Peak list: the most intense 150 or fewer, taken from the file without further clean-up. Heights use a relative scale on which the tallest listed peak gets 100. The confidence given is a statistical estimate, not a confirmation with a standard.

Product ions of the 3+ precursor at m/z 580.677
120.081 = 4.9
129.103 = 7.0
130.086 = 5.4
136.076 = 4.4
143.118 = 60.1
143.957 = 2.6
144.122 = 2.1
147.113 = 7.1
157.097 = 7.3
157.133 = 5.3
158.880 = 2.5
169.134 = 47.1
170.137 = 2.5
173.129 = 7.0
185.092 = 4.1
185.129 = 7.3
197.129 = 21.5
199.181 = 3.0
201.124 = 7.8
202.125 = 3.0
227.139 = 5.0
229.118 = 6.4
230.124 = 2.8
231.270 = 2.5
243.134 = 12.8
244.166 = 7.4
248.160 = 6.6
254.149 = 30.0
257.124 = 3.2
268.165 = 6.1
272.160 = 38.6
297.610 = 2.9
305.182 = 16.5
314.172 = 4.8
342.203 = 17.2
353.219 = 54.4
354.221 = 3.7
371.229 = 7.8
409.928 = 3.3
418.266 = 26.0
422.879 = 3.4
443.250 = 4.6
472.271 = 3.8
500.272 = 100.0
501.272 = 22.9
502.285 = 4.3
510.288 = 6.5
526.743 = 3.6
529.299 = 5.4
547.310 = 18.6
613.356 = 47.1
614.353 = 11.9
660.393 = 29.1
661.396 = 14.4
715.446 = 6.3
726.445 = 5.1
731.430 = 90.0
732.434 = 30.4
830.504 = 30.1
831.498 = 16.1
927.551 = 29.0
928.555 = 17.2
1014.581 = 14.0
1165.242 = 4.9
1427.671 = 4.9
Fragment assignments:
- 147.113: y(1)
- 248.160: y(2)
- 305.182: y(3)
- 418.266: y(4)
- 547.310: y(5)
- 660.393: y(6)
- 731.430: y(7)
- 830.504: y(8)
- 927.551: y(9)
- 1014.581: y(10)
- 272.160: b(2)
- 371.229: b(3)
- 500.272: b(4)
- 613.356: b(5)
- 726.445: b(6)
- 129.103: y(1)-H2O
- 130.086: y(1)-NH3
- 201.124: y(4)-NH3++
- 529.299: y(5)-H2O
- 254.149: b(2)-H2O
- 353.219: b(3)-H2O
- 143.118: a(1)
- 244.166: a(2)
- 472.271: a(4)
- 157.097: SP-CO internal
- 157.133: AL-CO internal
- 169.134: PV-CO internal
- 185.092: SP internal
- 185.129: AL internal
- 197.129: PV internal
- 229.118: VE internal
- 243.134: EL internal
- 268.165: PVA internal
- 314.172: ALE internal
- 342.203: VEL internal
- 443.250: TVEL internal
- 510.288: PVALE internal
- 144.122: a(1) isotope
- 170.137: PV-CO internal isotope
- 354.221: b(3)-H2O isotope
- 501.272: b(4) isotope
- 614.353: b(5) isotope
- 661.396: y(6) isotope
- 732.434: y(7) isotope
- 831.498: y(8) isotope
- 928.555: y(9) isotope
Possible identities:
1) (cam)-ITVELISPVALELGTK (75%)
2) something unlisted (25%)
Observed mass: 1739.009 Da

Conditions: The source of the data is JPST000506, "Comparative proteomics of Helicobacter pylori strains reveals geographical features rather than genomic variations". Recorded for this sample: organism: Helicobacter pylori. Protease used: trypsin.